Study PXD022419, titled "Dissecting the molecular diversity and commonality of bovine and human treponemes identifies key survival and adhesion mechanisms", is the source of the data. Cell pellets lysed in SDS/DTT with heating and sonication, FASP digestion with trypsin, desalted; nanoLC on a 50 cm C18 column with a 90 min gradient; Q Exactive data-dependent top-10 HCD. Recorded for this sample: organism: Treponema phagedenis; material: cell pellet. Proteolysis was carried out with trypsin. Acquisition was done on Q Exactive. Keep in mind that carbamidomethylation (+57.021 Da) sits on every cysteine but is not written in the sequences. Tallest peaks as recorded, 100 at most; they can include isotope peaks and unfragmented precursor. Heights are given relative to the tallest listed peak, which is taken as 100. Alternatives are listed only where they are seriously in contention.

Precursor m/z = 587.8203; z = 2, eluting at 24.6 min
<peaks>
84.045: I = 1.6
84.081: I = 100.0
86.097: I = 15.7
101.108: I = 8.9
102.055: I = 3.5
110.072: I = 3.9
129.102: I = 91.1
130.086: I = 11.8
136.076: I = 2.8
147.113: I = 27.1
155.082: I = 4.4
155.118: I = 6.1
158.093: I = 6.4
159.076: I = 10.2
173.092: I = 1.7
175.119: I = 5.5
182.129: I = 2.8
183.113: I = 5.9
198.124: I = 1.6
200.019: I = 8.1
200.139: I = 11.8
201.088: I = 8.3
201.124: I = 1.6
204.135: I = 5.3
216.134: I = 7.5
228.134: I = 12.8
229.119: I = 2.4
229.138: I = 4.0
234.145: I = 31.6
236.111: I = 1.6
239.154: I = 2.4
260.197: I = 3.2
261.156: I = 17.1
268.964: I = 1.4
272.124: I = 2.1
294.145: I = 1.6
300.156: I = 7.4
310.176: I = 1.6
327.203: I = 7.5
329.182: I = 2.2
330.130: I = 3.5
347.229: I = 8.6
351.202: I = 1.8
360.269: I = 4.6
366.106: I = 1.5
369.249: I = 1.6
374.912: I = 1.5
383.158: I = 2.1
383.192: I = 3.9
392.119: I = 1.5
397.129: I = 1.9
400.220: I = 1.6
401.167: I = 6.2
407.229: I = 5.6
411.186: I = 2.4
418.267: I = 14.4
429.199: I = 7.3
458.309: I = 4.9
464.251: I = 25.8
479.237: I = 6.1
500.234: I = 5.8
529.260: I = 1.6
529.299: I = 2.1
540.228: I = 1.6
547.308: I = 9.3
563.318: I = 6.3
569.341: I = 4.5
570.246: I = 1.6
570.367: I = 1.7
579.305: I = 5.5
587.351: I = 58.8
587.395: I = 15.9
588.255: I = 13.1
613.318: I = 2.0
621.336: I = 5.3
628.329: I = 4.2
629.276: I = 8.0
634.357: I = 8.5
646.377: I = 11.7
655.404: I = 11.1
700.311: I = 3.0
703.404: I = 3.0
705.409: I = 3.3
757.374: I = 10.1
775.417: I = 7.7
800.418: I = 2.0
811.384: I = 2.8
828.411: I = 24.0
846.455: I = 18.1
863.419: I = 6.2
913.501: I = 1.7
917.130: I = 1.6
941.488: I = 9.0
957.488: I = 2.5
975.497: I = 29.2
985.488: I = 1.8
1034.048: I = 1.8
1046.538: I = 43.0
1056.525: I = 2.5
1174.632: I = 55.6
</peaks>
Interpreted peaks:
84.081	K-NH3 immonium
129.102	y1-H2O
1174.632	precursor
1046.538	y10
234.145	y2
975.497	y9
147.113	y1
828.411	b8
846.455	y8
86.097	L/I immonium
418.267	y4
130.086	y1-NH3
200.139	b2
646.377	y6
757.374	b7
547.308	y5
941.488	b9
101.108	a1
347.229	y3
775.417	y7
216.134	y2-H2O
300.156	int AEV
429.199	int EAEV
401.167	int AEAE
183.113	b2-NH3
579.305	precursor-NH3^2
628.329	b6
383.192	b4-NH3
330.130	int EAE
102.055	E immonium
182.129	b2-H2O
811.384	b8-NH3
957.488	y9-H2O
329.182	b3
529.299	y5-H2O
272.124	int AEA
800.418	a8
913.501	a9
529.260	b5
400.220	b4
84.045	E-H2O immonium
Leading candidate: KAEAEVEALSK
ID confidence: high, 99%
Modified residues: none
Explained intensity: 64%
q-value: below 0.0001
Source protein: ABC transporter ATP-binding protein (yufO, A0A0B7GZ56)
Precursor neutral mass: 1173.626 Da
Stretches of unproven order: none